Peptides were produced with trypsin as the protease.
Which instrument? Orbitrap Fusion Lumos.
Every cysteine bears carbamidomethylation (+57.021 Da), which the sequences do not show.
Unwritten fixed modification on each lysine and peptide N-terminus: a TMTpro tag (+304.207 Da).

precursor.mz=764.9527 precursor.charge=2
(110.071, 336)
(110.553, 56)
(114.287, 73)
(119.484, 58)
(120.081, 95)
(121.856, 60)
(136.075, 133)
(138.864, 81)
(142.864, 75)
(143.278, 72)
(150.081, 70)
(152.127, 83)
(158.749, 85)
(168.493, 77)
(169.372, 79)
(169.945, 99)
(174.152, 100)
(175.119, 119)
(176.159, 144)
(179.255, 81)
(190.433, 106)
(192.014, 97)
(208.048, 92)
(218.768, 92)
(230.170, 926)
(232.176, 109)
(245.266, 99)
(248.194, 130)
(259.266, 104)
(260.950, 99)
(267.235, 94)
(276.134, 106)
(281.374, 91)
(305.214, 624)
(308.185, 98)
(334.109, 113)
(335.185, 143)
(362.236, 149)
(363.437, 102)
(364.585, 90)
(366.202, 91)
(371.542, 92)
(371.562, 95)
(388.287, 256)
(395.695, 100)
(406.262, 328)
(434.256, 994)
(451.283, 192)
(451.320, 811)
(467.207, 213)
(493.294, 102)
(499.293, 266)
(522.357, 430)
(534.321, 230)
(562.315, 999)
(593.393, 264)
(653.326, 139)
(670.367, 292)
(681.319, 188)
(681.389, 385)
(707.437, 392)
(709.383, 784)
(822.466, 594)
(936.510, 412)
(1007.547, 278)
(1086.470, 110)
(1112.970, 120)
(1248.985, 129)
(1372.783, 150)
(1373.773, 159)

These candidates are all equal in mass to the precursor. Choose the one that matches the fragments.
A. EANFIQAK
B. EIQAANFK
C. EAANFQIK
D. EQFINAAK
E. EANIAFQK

Answer: D

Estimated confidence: 99%
Ions assigned: immonium F at 120.081, int. QF at 276.134, whole tag at 305.214, a1 at 406.262, b1 at 434.256, y1 at 451.320, y2 at 522.357, a2 at 534.321, b2 at 562.315, y3 at 593.393, a3 at 681.389, y4 at 707.437, b3 at 709.383, b4 at 822.466, b5 at 936.510, b6 at 1007.547